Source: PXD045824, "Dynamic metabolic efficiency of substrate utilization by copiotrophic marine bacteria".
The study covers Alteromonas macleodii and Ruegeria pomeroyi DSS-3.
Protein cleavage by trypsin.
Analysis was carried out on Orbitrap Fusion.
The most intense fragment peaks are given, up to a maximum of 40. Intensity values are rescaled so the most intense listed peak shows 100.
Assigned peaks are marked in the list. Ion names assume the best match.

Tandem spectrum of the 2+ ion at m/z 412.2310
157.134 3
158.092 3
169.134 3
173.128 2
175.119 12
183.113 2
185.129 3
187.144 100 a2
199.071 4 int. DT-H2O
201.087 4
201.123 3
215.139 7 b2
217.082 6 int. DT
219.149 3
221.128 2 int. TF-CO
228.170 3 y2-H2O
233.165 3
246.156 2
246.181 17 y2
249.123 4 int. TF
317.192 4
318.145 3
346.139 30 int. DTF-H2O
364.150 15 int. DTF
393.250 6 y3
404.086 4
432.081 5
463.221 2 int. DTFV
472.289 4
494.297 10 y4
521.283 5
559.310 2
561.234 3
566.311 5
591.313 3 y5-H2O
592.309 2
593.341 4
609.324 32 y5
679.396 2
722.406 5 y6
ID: TIDTFVK 99%
Calculated mass: 822.4487 Da
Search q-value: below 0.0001
Protein match: Methanethiol oxidase (mtoX, Q5LKW0)
Neutral mass: 822.447 Da